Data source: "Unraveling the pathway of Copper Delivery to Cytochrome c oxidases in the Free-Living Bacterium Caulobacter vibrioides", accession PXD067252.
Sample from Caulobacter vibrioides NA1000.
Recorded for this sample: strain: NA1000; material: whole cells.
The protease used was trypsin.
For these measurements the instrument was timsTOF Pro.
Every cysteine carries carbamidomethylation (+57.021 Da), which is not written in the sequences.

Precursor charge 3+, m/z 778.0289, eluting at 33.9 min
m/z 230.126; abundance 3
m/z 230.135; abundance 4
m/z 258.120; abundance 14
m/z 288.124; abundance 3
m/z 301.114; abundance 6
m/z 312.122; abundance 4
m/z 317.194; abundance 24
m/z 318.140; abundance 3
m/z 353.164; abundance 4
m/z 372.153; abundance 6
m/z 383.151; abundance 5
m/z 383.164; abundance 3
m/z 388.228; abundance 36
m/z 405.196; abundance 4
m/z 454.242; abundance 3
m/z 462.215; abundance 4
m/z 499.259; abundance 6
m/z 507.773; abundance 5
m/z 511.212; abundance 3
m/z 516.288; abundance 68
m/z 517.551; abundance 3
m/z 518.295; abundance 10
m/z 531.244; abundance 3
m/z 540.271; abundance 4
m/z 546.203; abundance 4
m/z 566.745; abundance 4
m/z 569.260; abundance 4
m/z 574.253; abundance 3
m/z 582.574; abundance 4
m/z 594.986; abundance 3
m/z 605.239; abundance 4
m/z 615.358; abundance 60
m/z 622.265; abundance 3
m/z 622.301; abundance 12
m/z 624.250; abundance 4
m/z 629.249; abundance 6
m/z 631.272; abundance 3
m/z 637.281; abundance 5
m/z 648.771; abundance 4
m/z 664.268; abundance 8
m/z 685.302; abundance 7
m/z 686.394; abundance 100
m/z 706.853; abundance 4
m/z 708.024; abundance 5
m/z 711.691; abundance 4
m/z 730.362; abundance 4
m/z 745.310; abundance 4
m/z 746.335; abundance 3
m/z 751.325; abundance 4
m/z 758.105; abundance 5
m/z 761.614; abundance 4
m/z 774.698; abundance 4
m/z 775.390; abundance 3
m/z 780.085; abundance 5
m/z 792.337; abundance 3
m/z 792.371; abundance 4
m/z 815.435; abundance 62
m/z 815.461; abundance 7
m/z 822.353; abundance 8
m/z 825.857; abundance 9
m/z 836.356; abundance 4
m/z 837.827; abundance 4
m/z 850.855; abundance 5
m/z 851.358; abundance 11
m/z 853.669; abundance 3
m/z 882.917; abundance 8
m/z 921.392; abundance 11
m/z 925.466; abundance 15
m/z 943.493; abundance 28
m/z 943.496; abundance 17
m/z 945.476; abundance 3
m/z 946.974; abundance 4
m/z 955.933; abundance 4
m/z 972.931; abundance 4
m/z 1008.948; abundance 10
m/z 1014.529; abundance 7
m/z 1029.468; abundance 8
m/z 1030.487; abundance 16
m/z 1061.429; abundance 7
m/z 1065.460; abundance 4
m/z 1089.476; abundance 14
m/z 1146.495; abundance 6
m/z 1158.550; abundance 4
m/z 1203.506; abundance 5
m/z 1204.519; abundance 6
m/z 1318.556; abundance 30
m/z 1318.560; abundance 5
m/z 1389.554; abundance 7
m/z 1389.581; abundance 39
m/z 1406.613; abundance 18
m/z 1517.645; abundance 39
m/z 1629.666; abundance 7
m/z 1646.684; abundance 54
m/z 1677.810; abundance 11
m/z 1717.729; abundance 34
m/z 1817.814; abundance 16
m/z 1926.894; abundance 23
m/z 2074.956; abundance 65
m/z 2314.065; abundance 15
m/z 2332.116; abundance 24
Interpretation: AWFYSHEPAGGDAQEAVQAAAR (confidence 99%)
Calculated mass: 2331.0669 Da; Precursor error: -0.9 ppm; Explained intensity: 65%; Cleavages seen: 17 of 21; Organism: Caulobacter vibrioides; Measured neutral mass: 2331.065 Da; Stretches of unproven order: A1-W2, P8-A9, A20-R22
Annotation:
ion	m/z
y3+	317.194
y4+	388.228
y5+	516.288
y6+	615.358
y7+	686.394
y8+	815.435
y9+	943.496
y10+	1014.529
y10++	507.773
y13++	622.301
y17+	1677.810
y18++	882.917
y20+	2074.956
b2+	258.120
b3+	405.196
b6+	792.337
b7+	921.392
b9+	1089.476
b10+	1146.495
b11+	1203.506
b12+	1318.556
b13+	1389.581
b14+	1517.645
b15+	1646.684
b16+	1717.729
b18++	972.931
y5-NH3+	499.259
y19-NH3++	955.933
y20-NH3++	1029.468
b5-H2O+	637.281
b15-NH3+	1629.666
b16-NH3++	850.855
a2+	230.126
int. AGGD	301.114
int. GDAQ	372.153
b11+ iso1	1204.519